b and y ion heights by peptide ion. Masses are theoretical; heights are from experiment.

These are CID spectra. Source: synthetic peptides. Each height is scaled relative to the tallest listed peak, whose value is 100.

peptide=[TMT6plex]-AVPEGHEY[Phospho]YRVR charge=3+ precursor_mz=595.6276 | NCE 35
175.119 4 y1
215.648 1 y3++
274.187 8 y2
297.180 5 y4++
301.207 20 b1
400.276 54 b2
410.729 47 b6++
418.694 10 y5++
430.288 7 y3
475.251 41 b7++
483.216 9 y6++
497.328 3 b3
551.745 24 y7++
580.256 94 y8++
626.371 100 b4
644.777 9 y9++
678.297 7 b9++
683.393 72 b5
693.304 33 y10++
742.838 7 y11++
756.348 29 b10++
805.882 19 b11++
820.451 7 b6
836.381 59 y5
949.494 6 b7
965.424 47 y6
1159.504 2 y8
1192.524 1 b8

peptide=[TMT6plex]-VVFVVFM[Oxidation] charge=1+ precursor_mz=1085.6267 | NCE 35
329.239 4 b1
428.307 12 b2
575.375 30 b3
674.444 63 b4
757.395 2 y6
773.512 100 b5
920.581 64 b6

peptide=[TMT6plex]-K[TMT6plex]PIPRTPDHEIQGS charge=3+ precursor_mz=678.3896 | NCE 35
291.130 2 y3
294.218 3 b1++
399.286 3 b3++
404.214 1 y4
525.863 2 b5++
576.387 8 b6++
587.428 13 b1
618.802 15 y11++
624.913 100 b7++
670.315 4 y6
682.427 16 b8++
750.956 15 b9++
797.565 2 b3
815.477 35 b10++
872.020 50 b11++
894.618 2 b4
936.049 2 b12++

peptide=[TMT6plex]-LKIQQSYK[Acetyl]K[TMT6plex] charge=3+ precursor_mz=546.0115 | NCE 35
188.642 2 y1++
273.694 8 y2++
292.720 2 b3++
343.254 2 b1
355.226 18 y3++
356.750 13 b4++
376.276 100 y1
398.742 18 y4++
420.779 18 b5++
462.771 19 y5++
464.295 28 b6++
471.349 30 b2
526.801 8 y6++
583.343 11 y7++
584.433 23 b3
630.879 39 b8++
647.390 1 y8++
709.445 39 y3
712.492 27 b4
796.477 33 y4
840.550 13 b5
924.535 10 y5
927.582 7 b6
1090.646 2 b7

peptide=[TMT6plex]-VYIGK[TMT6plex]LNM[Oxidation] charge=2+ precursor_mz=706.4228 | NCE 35
280.096 2 y2
329.239 35 b1
492.302 31 b2
510.336 28 b5++
542.307 3 y7++
566.878 44 b6++
605.386 31 b3
623.900 100 b7++
662.407 10 b4
750.438 3 y4
807.460 30 y5
920.544 22 y6
1019.665 28 b5
1083.607 44 y7
1132.749 6 b6
1246.792 1 b7

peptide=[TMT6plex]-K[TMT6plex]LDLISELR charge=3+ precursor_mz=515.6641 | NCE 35
175.119 5 y1
288.203 61 y2
294.218 4 b1++
350.760 3 b2++
408.273 86 b3++
464.815 13 b4++
504.278 2 y4
521.357 8 b5++
564.873 16 b6++
617.362 3 y5
629.395 100 b7++
685.937 12 b8++
730.446 22 y6
845.473 2 y7
958.557 1 y8

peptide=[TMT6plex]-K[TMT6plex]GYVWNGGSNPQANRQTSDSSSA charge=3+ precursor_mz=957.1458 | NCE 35
404.260 8 b3++
453.794 12 b4++
546.834 17 b5++
587.428 7 b1
603.855 29 b6++
632.366 10 b7++
644.450 2 b2
654.258 3 y7
660.877 14 b8++
674.808 14 y13++
704.393 22 b9++
731.829 5 y14++
761.414 100 b10++
782.316 3 y8
803.856 3 y16++
807.513 10 b3
809.941 3 b11++
832.367 5 y17++
873.970 22 b12++
889.388 10 y18++
906.581 20 b4
909.489 12 b13++
938.417 15 y9
966.510 2 b14++
982.428 3 y19++
1044.561 12 b15++
1052.460 15 y10
1092.661 7 b5
1108.590 14 b16++
1123.497 19 y11
1142.005 3 y22++
1159.114 17 b17++
1202.630 5 b18++
1206.703 10 b6
1251.556 5 y12
1260.143 10 b19++
1263.725 3 b7
1303.659 10 b20++
1320.746 7 b8
1347.175 7 b21++
1348.609 41 y13
1390.691 2 b22++
1407.779 3 b9
1462.652 3 y14
1521.821 14 b10
1606.705 3 y16
1663.727 3 y17
1777.770 5 y18

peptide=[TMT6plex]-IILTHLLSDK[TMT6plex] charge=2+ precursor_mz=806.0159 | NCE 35
343.254 46 b1
376.276 100 y1
456.338 55 b2
460.810 1 b6++
471.285 3 y6++
491.303 17 y2
521.808 2 y7++
569.422 55 b3
578.335 56 y3
618.382 8 b9++
634.892 8 y9++
670.470 63 b4
691.419 75 y4
807.529 9 b5
920.613 44 b6
941.562 64 y6
1033.697 34 b7
1042.609 63 y7
1120.729 7 b8
1155.693 44 y8
1235.756 64 b9
1268.778 39 y9

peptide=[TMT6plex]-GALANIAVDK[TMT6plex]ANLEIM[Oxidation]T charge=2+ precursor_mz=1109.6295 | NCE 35
358.229 3 b2
471.313 6 b3
542.350 6 b4
656.393 10 b5
689.876 1 y10++
706.437 7 b10++
725.395 3 y11++
736.355 3 y6
741.956 12 b11++
769.477 17 b6
781.937 1 y12++
798.977 35 b12++
807.392 3 y7
838.958 9 y13++
840.514 14 b7
855.519 28 b13++
874.477 3 y14++
920.041 48 b14++
931.019 13 y15++
939.582 12 b8
966.537 4 y16++
976.583 100 b15++
1050.100 84 b16++
1054.609 43 b9
1164.650 19 y8
1279.677 9 y9
1411.867 7 b10
1449.782 7 y11
1482.904 4 b11
1747.946 3 y14
1861.030 3 y15
1952.158 1 b15

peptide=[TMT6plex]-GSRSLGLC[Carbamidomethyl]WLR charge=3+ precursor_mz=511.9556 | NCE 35
175.119 21 y1
265.666 14 b3++
287.192 2 b1
288.203 7 y2
309.182 7 b4++
317.660 5 y4++
365.724 2 b5++
374.224 5 b2
394.235 5 b6++
450.777 12 b7++
459.255 5 y7++
474.282 16 y3
530.325 15 b3
530.792 67 b8++
580.821 2 y9++
617.357 4 b4
624.338 100 y10++
634.313 36 y4
680.374 85 b10++
747.397 8 y5
804.419 28 y6
900.546 1 b7
917.503 7 y7
1004.535 7 y8
1060.577 4 b8
1246.656 2 b9

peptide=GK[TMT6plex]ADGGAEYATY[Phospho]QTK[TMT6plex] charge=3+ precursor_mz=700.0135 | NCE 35
208.147 1 b2++
243.666 3 b3++
301.179 80 b4++
303.195 19 y3++
329.690 6 b5++
358.200 5 b6++
376.276 100 y1
393.719 6 b7++
415.287 27 b2
424.709 5 y4++
458.240 18 b8++
475.233 77 y5++
477.323 59 y2
486.324 26 b3
510.752 63 y6++
539.772 68 b9++
575.291 61 b10++
592.284 63 y7++
601.351 34 b4
605.382 73 y3
625.814 39 b11++
656.805 70 y8++
658.372 30 b5
692.323 57 y9++
715.394 8 b6
720.834 6 y10++
747.329 69 b12++
749.345 14 y11++
786.431 15 b7
806.858 11 y12++
811.358 69 b13++
842.377 6 y13++
848.412 48 y4
861.882 80 b14++
915.473 42 b8
949.459 62 y5
1020.496 30 y6
1078.537 43 b9
1149.574 28 b10
1183.560 4 y7
1250.621 2 b11
1312.602 1 y8